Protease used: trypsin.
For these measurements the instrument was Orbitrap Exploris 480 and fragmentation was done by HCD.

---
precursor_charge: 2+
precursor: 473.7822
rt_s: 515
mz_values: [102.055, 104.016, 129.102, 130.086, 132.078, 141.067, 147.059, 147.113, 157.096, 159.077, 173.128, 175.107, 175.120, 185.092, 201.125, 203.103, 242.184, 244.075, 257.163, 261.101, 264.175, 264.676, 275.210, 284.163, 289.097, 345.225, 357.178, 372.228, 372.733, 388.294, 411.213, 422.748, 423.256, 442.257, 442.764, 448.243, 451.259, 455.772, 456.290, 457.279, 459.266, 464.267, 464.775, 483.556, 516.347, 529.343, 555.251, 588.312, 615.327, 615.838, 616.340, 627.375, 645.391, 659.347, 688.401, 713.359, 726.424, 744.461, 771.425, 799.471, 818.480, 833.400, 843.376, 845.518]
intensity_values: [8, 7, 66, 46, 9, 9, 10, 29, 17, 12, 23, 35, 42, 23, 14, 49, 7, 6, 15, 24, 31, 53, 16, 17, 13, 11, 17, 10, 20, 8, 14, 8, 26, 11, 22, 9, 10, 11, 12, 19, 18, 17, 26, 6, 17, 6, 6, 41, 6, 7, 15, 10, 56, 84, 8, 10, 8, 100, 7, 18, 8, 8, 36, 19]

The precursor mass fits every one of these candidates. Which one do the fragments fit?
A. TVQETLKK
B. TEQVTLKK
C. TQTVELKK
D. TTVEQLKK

D. Ion matches (b and y): 6 for A, 5 for B, 5 for C and 10 for D.

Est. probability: 99%
Explained peaks: imm(E) at 102.055, y1-H2O at 129.102, y1-NH3 at 130.086, y1 at 147.113, a2 at 175.107, b2-H2O at 185.092, b2 at 203.103, y2 at 275.210, b3-H2O at 284.163, internal VEQ at 357.178, y6²⁺ at 372.733, y3 at 388.294, y7²⁺ at 423.256, prec-H2O²⁺ at 464.775, y4 at 516.347, y5-H2O at 627.375, y5 at 645.391, y6 at 744.461, y7 at 845.518